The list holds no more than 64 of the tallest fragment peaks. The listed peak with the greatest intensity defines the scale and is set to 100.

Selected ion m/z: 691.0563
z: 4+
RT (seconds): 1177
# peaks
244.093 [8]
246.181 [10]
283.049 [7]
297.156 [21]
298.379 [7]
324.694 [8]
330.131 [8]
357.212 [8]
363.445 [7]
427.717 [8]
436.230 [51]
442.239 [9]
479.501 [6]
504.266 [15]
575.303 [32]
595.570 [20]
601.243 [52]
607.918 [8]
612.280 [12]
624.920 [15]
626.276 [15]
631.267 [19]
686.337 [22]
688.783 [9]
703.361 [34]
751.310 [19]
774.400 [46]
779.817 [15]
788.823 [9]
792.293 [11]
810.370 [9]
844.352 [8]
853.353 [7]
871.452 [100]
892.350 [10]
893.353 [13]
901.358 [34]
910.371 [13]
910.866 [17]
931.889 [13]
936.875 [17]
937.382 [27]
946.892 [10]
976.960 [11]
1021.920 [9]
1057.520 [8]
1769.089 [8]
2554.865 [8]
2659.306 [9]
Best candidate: EGEQDNHGTEREHGQDAPAQAEEVK 0.90
Formula: C110H169N37O47
Monoisotopic mass: 2760.1972 Da
Explained intensity: 66%
Protein's organism: Sparus aurata
Precursor neutral mass: 2760.196 Da
Residues the ladder does not order: E1-E3, Q4-G14, V24-K25
Identified fragments: 244.093 [internal QD], 246.181 [y2], 297.156 [internal PAQ], 330.131 [internal AEE], 357.212 [y3-H2O], 427.717 [y8-NH3^2], 436.230 [y8^2], 504.266 [y4], 575.303 [y5], 612.280 [y22^4], 626.276 [internal PAQAEE], 686.337 [y6-NH3], 703.361 [y6], 751.310 [b13-H2O^2], 774.400 [y7], 779.817 [b14-H2O^2], 788.823 [b14^2], 792.293 [b7-H2O], 871.452 [y8], 901.358 [b16-H2O^2], 910.371 [b16^2], 910.866 [b16^2 iso1], 936.875 [b17-H2O^2], 937.382 [b17-H2O^2 iso1], 1057.520 [y10]

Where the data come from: This one is from Sparus aurata. Experimental condition: material: liver; trial: overcrowding; time: 54 days. Proteolysis: trypsin. Source instrument: Q Exactive.